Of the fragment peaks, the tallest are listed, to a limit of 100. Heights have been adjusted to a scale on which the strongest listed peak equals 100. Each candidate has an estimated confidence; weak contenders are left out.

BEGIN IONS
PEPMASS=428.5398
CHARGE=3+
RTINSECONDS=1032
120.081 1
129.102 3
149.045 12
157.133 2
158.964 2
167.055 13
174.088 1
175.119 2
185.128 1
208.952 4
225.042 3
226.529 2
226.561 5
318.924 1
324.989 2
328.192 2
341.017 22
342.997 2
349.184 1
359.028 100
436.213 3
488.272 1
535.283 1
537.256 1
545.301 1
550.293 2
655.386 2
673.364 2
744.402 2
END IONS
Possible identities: {"M[Oxidation]KFNPDVSSSR": "probable"}
Chemical formula: C53H86N16O19S; Precursor mass error: -0.0 ppm; Measured neutral mass: 1282.598 Da
Interpreted peaks:
- immonium F, 120.081
- y1, 175.119
- y3, 349.184
- y4, 436.213
- y5, 535.283
- b4, 537.256

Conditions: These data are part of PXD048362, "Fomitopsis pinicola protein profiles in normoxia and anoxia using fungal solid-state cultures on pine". Organism: Fomitopsis pinicola. Digestion enzyme: trypsin. What were the spectra measured on? Orbitrap Exploris 480.